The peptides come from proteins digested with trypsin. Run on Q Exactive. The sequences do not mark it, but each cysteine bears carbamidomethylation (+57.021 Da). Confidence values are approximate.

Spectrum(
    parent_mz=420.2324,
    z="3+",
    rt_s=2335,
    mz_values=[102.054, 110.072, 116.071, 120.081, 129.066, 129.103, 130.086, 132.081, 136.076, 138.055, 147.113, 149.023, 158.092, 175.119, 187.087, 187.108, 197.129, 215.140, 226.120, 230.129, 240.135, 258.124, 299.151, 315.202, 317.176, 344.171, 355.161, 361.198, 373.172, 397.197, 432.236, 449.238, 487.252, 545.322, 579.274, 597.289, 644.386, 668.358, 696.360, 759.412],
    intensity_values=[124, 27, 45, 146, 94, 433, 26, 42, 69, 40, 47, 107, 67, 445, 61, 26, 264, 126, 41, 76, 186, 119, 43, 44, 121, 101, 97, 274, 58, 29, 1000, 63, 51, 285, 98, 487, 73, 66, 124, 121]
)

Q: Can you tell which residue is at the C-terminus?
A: Arginine, i.e. R.

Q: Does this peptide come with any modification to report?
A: No modification to report.

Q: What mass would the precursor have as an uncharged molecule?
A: The m/z less the proton mass (1.00728), all multiplied by 3, is 1257.675 Da.

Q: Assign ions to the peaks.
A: 432.236 (y3), 597.289 (b5-18), 175.119 (y1), 545.322 (y4), 361.198 (y2), 215.140 (a2), 696.360 (b6-18), 102.054 (a1), 759.412 (y6), 258.124 (internal-AW), 344.171 (y2-17), 355.161 (internal-EKD-18), 230.129 (internal-AW-28), 644.386 (y5), 158.092 (y1-17), 373.172 (internal-EKD), 299.151 (b5-18^2)

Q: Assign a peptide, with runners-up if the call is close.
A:
1. EIEKDVIAWR - 0.99

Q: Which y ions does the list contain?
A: y1, y2, y3, y4, y5 and y6.

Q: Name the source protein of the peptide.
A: M20/M25/M40 family peptidase (TPE_0674, S5ZST7, Treponema pedis), residues 9 to 18.